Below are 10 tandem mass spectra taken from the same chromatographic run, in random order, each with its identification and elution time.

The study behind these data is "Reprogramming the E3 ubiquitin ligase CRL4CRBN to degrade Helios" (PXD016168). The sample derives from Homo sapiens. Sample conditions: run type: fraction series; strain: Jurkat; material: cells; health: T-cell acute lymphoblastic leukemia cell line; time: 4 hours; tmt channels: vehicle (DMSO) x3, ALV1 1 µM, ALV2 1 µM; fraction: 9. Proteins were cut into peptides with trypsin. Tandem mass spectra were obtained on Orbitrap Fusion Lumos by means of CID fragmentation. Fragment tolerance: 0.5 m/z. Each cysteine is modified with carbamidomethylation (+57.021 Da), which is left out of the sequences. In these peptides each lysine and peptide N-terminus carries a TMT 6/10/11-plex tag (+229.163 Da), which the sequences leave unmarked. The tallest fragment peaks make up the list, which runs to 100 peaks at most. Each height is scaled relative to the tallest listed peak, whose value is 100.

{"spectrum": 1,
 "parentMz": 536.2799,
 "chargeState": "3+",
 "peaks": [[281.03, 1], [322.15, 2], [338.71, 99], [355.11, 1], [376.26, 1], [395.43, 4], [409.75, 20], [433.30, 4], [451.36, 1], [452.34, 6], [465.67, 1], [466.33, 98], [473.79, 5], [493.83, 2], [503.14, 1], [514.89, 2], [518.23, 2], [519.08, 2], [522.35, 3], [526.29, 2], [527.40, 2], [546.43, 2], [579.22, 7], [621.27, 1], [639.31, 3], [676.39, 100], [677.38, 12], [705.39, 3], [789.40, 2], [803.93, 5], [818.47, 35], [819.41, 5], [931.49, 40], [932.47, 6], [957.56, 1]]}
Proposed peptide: WCELIPGAEFR - 99%
Fragment matches: 338.71: y6²⁺, 395.43: y7²⁺, 409.75: b4²⁺, 433.30: y3-H2O, 466.33: b5²⁺, 514.89: b6²⁺, 522.35: y4, 676.39: y6, 705.39: b3, 818.47: b4, 819.41: b4 M+1, 931.49: b5, 932.47: b5 M+1
RT: 169.2 min

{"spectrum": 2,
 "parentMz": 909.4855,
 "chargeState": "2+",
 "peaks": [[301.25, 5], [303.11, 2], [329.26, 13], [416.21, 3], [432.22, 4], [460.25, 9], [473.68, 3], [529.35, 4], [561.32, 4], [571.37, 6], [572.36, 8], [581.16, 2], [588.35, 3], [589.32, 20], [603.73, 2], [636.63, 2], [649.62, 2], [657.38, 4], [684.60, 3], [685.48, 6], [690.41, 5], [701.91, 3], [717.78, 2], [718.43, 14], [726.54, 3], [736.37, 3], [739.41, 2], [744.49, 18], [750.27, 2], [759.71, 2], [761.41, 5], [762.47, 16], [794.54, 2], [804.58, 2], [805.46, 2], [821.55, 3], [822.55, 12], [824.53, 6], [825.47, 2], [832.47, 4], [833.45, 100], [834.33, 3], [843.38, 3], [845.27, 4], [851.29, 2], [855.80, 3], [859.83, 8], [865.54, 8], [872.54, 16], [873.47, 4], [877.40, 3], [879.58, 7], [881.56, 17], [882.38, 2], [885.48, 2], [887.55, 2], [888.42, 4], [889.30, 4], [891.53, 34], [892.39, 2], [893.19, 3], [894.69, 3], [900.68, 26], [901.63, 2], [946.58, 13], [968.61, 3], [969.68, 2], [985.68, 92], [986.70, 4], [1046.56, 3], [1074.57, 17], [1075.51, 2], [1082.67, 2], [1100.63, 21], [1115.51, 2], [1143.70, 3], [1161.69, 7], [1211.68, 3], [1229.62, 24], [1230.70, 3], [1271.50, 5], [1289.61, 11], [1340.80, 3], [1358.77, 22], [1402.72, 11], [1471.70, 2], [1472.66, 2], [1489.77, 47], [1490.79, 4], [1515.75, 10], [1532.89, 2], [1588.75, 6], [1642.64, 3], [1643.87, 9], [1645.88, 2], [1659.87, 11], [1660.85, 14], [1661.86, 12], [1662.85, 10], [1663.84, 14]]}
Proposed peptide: VMEEDLQSQLLQR - 99%
Fragment matches: 301.25: a1, 329.26: b1, 416.21: y3, 460.25: b2, 529.35: y4, 561.32: a3, 571.37: b3-H2O, 572.36: b3-NH3, 589.32: b3, 657.38: y5, 690.41: a4, 718.43: b4, 726.54: y6-H2O, 744.49: y6, 833.45: b5, 834.33: b5 M+1, 872.54: y7, 873.47: y7 M+1, 900.68: p-H2O²⁺, 946.58: b6, 968.61: y8-NH3, 969.68: y8-NH3 M+1, 985.68: y8, 986.70: y8 M+1, 1046.56: a7, 1074.57: b7, 1075.51: b7 M+1, 1082.67: y9-H2O, 1100.63: y9, 1143.70: b8-H2O, 1161.69: b8, 1211.68: y10-H2O, 1229.62: y10, 1230.70: y10 M+1, 1289.61: b9, 1340.80: y11-H2O, 1358.77: y11, 1402.72: b10, 1471.70: y12-H2O, 1472.66: y12-NH3, 1489.77: y12, 1490.79: y12 M+1, 1515.75: b11, 1643.87: b12
RT: 117.0 min

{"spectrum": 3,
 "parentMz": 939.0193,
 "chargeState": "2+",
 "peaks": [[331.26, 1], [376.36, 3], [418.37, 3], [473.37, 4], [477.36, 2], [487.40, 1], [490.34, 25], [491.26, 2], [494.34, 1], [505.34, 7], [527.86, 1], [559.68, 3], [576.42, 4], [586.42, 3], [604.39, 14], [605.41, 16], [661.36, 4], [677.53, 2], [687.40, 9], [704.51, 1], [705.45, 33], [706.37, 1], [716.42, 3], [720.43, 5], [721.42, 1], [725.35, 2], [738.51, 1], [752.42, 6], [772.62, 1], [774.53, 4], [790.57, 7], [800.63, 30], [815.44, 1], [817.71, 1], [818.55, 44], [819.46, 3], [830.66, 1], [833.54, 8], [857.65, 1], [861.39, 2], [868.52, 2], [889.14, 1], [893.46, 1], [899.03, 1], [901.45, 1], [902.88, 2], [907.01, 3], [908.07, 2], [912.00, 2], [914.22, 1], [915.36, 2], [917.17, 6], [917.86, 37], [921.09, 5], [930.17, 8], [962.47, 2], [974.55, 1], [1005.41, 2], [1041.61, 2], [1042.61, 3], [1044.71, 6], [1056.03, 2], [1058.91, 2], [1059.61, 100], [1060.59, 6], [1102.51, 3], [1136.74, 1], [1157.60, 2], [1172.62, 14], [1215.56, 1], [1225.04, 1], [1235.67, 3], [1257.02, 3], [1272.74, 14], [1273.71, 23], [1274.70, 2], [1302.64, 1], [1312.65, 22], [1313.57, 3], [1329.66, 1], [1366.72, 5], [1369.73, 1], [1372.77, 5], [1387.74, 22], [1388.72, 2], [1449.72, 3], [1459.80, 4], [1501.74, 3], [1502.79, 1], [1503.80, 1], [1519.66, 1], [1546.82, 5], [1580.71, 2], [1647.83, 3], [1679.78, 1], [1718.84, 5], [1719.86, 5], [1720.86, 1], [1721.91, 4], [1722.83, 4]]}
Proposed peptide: TSSVTIPELDDNK - 99%
Fragment matches: 376.36: y1, 418.37: b2, 473.37: y2-NH3, 490.34: y2, 491.26: y2 M+1, 505.34: b3, 576.42: a4, 586.42: b4-H2O, 604.39: b4, 605.41: y3, 687.40: b5-H2O, 705.45: b5, 706.37: b5 M+1, 720.43: y4, 721.42: y4 M+1, 790.57: a6, 800.63: b6-H2O, 818.55: b6, 819.46: b6 M+1, 833.54: y5, 930.17: p-H2O²⁺, 962.47: y6, 1041.61: y7-H2O, 1042.61: y7-NH3, 1044.71: b8, 1059.61: y7, 1060.59: y7 M+1, 1157.60: b9, 1172.62: y8, 1272.74: b10, 1273.71: y9, 1274.70: y9 M+1, 1372.77: y10, 1387.74: b11, 1388.72: b11 M+1, 1459.80: y11, 1501.74: b12, 1502.79: b12 M+1, 1546.82: y12
RT: 97.7 min

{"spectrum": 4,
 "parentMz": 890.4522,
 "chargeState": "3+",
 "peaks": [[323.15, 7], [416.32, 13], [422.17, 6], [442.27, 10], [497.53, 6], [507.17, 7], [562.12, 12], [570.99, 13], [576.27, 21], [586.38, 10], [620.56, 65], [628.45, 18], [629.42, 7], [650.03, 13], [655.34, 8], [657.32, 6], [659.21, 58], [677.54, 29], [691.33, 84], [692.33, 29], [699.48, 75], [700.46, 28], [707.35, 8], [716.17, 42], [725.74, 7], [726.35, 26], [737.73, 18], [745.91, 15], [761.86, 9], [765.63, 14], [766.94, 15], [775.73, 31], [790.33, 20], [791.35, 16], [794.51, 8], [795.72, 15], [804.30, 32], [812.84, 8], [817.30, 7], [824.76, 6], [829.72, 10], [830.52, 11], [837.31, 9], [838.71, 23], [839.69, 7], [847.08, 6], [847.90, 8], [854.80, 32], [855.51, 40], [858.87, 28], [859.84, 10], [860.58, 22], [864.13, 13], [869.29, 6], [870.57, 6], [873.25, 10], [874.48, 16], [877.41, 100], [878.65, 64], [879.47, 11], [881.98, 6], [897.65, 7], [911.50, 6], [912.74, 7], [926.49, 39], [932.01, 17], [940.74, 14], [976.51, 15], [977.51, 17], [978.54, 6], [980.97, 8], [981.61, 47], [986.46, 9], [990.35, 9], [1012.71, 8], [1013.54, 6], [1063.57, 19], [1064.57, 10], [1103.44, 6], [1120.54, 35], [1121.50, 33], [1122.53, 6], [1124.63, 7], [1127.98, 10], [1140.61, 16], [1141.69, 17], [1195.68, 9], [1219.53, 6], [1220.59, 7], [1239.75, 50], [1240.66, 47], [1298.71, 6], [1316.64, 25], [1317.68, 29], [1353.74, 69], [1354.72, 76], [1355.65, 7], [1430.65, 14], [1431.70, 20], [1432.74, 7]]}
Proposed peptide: GVLEAPDTQVNPVGSVSVDCGPSR - 99%
Fragment matches: 416.32: y4, 576.27: y5, 620.56: b10²⁺, 628.45: b4, 629.42: b4 M+1, 650.03: y13-H2O²⁺, 659.21: y13²⁺, 691.33: y6, 692.33: y6 M+1, 699.48: b5, 700.46: b5 M+1, 716.17: y14²⁺, 765.63: y15²⁺, 775.73: b13²⁺, 790.33: y7, 804.30: b14²⁺, 829.72: y16²⁺, 838.71: b15-H2O²⁺, 877.41: y8, 911.50: b7, 940.74: b17²⁺, 976.51: y9, 986.46: y19²⁺, 990.35: b18²⁺, 1063.57: y10, 1064.57: y10 M+1, 1103.44: y11-NH3, 1120.54: y11, 1140.61: b9, 1195.68: b22-H2O²⁺, 1219.53: y12, 1239.75: b10, 1240.66: b10 M+1, 1298.71: y13-H2O, 1316.64: y13, 1353.74: b11, 1430.65: y14
RT: 114.2 min

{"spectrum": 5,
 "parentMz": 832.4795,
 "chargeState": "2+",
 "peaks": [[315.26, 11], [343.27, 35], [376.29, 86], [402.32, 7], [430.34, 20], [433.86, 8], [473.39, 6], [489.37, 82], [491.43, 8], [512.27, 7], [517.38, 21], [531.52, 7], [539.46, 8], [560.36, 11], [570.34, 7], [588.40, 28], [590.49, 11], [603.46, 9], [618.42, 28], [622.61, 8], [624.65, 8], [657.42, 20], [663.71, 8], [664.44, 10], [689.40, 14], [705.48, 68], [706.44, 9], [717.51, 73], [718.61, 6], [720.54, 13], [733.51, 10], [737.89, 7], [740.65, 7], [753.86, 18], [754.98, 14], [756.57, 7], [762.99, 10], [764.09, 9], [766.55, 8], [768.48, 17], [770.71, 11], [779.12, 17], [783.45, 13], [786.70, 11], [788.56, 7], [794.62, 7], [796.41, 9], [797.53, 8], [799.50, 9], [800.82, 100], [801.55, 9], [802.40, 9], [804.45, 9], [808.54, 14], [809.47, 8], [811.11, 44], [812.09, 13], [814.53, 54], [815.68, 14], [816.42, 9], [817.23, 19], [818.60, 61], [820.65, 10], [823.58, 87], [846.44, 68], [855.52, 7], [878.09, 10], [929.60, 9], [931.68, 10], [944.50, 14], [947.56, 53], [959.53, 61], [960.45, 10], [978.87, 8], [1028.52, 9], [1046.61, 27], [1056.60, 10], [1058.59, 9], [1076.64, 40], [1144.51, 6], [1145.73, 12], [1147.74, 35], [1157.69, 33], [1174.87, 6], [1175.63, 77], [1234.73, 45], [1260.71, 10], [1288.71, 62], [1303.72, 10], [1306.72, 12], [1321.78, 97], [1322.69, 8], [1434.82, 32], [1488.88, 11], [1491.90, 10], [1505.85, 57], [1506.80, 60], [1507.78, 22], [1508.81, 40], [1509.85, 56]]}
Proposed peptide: LSSAEELSEIK - 99%
Fragment matches: 315.26: a1, 343.27: b1, 376.29: y1, 402.32: a2, 430.34: b2, 489.37: y2 or a3, 517.38: b3, 560.36: a4, 570.34: b4-H2O, 588.40: b4, 618.42: y3, 689.40: a5, 705.48: y4, 706.44: y4 M+1, 717.51: b5, 718.61: b5 M+1, 801.55: y5-NH3, 818.60: y5, 823.58: p-H2O²⁺, 846.44: b6, 929.60: y6-H2O, 947.56: y6, 959.53: b7, 960.45: b7 M+1, 1028.52: b8-H2O, 1046.61: b8, 1058.59: y7-H2O, 1076.64: y7, 1147.74: y8, 1175.63: b9, 1234.73: y9, 1260.71: a10, 1288.71: b10, 1303.72: y10-H2O, 1321.78: y10, 1322.69: y10 M+1
RT: 108.9 min

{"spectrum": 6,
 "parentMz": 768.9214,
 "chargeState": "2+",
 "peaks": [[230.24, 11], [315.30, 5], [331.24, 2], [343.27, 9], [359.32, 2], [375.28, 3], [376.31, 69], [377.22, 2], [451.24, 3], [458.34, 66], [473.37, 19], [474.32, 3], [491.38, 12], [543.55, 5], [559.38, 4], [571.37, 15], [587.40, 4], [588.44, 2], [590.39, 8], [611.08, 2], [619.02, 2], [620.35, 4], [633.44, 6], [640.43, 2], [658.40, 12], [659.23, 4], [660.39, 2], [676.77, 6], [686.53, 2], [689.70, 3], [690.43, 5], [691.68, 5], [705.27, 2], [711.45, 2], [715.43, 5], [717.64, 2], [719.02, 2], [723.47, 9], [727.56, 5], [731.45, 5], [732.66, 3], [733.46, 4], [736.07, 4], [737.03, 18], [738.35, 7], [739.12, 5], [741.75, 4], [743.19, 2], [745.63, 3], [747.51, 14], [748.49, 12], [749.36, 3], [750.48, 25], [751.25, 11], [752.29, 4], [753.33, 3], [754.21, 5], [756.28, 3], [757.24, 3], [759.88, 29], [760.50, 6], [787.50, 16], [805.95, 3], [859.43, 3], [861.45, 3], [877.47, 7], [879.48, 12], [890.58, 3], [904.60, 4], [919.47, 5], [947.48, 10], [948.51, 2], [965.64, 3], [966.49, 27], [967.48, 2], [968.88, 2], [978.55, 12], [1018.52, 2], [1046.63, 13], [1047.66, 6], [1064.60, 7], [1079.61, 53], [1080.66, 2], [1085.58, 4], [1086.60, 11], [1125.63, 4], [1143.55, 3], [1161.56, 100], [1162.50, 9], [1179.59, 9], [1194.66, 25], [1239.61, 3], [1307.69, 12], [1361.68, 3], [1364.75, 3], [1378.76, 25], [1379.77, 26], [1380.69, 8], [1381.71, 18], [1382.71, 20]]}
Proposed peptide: LDLSECVDK - 99%
Fragment matches: 315.30: a1, 343.27: b1, 359.32: y1-NH3, 376.31: y1, 377.22: y1 M+1, 458.34: b2, 473.37: y2-H2O, 491.38: y2, 571.37: b3, 590.39: y3, 640.43: b4-H2O, 658.40: b4, 659.23: b4 M+1, 733.46: y4-NH3, 750.48: y4, 759.88: p-H2O²⁺, 787.50: b5, 861.45: y5-H2O, 879.48: y5, 947.48: b6, 966.49: y6, 967.48: y6 M+1, 1046.63: b7, 1047.66: b7 M+1, 1079.61: y7, 1080.66: y7 M+1, 1143.55: b8-H2O, 1161.56: b8, 1162.50: b8 M+1, 1194.66: y8
RT: 84.9 min

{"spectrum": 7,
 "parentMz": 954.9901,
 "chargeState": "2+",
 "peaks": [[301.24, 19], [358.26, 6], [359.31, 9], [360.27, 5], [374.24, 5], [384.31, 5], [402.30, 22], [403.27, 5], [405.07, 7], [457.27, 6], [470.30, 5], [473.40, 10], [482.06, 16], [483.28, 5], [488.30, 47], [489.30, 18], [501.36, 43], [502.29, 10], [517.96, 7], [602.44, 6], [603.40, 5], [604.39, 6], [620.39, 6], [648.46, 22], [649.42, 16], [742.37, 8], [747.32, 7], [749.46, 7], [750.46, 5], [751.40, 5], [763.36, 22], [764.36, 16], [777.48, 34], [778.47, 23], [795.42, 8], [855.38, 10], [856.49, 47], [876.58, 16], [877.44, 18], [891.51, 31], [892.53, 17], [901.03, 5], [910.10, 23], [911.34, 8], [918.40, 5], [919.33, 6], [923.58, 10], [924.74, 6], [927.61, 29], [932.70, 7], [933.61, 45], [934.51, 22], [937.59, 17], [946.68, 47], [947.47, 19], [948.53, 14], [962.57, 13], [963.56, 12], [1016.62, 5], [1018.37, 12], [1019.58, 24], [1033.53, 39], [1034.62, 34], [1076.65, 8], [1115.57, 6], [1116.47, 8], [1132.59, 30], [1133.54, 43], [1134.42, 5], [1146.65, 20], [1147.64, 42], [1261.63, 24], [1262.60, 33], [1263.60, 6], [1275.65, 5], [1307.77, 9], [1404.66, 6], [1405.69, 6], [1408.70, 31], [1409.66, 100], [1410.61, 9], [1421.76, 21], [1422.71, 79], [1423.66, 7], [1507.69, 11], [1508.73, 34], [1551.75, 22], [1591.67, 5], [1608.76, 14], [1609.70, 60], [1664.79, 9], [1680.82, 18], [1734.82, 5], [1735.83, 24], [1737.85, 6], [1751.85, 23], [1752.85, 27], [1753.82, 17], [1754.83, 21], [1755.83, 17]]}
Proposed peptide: ATVFENAAICDEIAR - 99%
Fragment matches: 301.24: b1, 359.31: y3, 374.24: a2, 384.31: b2-H2O, 402.30: b2, 403.27: b2 M+1, 470.30: y4-H2O, 473.40: a3, 488.30: y4, 489.30: y4 M+1, 501.36: b3, 502.29: b3 M+1, 620.39: a4, 648.46: b4, 749.46: a5, 763.36: y6, 777.48: b5, 876.58: y7, 891.51: b6, 892.53: b6 M+1, 947.47: y8, 948.53: y8 M+1, 962.57: b7, 1016.62: b8-NH3, 1033.53: b8, 1115.57: y10-NH3, 1132.59: y10, 1146.65: b9, 1261.63: y11, 1404.66: b11-NH3, 1405.69: b11-NH3 M+1, 1408.70: y12, 1421.76: b11, 1507.69: y13, 1608.76: y14, 1734.82: b14
RT: 121.2 min

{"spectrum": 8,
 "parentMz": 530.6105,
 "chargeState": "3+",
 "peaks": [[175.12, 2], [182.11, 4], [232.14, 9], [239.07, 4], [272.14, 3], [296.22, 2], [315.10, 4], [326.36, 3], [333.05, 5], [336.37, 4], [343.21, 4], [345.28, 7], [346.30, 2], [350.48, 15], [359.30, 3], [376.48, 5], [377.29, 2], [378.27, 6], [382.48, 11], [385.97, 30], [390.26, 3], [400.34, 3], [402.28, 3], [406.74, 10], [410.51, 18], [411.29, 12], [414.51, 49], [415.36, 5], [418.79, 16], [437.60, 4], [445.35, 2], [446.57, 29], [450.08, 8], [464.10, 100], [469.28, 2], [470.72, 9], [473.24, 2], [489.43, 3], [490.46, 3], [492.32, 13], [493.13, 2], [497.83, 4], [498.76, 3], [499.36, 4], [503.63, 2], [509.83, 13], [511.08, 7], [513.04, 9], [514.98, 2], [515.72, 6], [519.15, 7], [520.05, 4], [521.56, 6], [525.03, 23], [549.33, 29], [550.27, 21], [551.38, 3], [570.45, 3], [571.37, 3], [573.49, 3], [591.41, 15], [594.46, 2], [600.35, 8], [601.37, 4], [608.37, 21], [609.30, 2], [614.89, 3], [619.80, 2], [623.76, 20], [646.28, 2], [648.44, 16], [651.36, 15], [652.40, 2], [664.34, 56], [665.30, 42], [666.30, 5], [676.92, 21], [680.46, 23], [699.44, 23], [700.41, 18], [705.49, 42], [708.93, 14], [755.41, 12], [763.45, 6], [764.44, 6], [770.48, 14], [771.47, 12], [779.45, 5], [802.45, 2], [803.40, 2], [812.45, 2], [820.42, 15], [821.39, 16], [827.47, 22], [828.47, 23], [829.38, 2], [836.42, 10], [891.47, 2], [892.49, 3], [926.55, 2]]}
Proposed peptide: EPSGVAGVDGM[+15.9949]LGR - 99%
Fragment matches: 175.12: y1, 232.14: y2, 345.28: y3, 359.30: b1, 382.48: y7²⁺, 414.51: b7²⁺, 446.57: y9²⁺, 464.10: b8²⁺, 492.32: y4, 493.13: y4 M+1, 549.33: y5, 600.35: b4, 601.37: b4 M+1, 646.28: y6-H2O, 664.34: y6, 699.44: b5, 763.45: y7, 770.48: b6, 820.42: y8, 827.47: b7, 891.47: y9, 926.55: b8
RT: 43.8 min

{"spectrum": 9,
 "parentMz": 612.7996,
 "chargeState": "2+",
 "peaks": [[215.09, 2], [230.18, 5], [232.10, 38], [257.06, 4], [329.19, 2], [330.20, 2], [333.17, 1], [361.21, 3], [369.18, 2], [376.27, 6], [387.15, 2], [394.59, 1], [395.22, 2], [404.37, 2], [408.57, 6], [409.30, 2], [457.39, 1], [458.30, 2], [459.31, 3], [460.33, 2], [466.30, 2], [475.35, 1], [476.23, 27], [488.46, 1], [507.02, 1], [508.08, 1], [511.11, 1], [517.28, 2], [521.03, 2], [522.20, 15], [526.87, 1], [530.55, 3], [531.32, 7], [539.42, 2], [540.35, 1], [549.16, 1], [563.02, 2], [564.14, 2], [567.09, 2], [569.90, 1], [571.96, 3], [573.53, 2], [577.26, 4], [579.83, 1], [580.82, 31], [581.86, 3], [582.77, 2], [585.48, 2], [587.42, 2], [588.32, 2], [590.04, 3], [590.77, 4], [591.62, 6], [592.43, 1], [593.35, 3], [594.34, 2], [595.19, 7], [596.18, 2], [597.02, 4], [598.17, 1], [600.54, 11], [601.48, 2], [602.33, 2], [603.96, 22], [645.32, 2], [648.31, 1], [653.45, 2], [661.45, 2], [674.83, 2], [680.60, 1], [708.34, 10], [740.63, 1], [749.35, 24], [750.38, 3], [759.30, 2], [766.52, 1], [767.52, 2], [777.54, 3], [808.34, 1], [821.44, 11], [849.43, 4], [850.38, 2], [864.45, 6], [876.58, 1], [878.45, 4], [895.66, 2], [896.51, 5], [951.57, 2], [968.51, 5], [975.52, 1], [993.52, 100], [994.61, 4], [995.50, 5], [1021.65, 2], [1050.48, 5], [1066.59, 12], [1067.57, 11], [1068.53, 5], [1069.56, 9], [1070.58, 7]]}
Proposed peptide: MDTMIGDGR - 99%
Fragment matches: 215.09: y2-NH3, 232.10: y2, 329.19: y3-H2O, 361.21: b1, 387.15: y4-NH3, 458.30: b2-H2O, 476.23: b2, 517.28: y5, 577.26: b3, 603.96: p-H2O²⁺, 708.34: b4, 749.35: y7, 750.38: y7 M+1, 821.44: b5, 864.45: y8, 878.45: b6, 993.52: b7, 994.61: b7 M+1, 1050.48: b8
RT: 42.8 min

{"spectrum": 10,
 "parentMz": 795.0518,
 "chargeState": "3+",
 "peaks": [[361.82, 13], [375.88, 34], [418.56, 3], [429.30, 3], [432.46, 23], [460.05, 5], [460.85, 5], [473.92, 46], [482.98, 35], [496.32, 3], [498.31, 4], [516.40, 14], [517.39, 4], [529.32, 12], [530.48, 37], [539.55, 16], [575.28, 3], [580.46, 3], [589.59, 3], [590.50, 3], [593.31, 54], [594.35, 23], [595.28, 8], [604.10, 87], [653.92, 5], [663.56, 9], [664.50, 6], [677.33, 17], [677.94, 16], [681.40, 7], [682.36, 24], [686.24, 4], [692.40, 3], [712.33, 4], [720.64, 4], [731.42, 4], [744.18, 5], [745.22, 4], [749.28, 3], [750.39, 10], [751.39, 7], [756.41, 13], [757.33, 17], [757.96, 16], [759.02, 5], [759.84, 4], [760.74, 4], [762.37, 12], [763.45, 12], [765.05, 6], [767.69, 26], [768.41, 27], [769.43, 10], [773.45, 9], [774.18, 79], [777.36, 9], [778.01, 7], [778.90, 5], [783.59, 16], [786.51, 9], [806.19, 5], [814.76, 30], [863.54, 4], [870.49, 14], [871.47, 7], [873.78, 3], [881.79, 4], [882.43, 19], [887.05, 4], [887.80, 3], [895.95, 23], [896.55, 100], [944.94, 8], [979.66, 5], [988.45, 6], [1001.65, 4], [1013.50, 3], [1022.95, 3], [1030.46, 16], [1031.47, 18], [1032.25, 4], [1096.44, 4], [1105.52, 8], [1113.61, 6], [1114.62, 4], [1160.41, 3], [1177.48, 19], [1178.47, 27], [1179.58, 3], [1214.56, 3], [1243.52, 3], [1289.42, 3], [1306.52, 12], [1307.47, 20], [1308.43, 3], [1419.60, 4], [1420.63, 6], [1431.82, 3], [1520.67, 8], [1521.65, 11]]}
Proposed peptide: AAGSPHLTLEFCNYPSSM[+15.9949]R - 99%
Fragment matches: 375.88: b6²⁺, 429.30: b3, 432.46: b7²⁺, 482.98: b8²⁺, 496.32: y4, 498.31: b4-H2O, 516.40: b4, 517.39: b4 M+1, 530.48: b9-H2O²⁺, 539.55: b9²⁺, 575.28: y5-H2O, 593.31: y5, 594.35: y5 M+1, 604.10: b10²⁺, 653.92: y10²⁺, 677.33: b11²⁺, 750.39: b6, 756.41: y6, 757.33: b12²⁺, 814.76: b13²⁺, 863.54: b7, 870.49: y7, 871.47: y7 M+1, 895.95: b14²⁺, 1030.46: y8, 1031.47: b17²⁺, 1177.48: y9, 1306.52: y10, 1419.60: y11, 1520.67: y12
RT: 87.5 min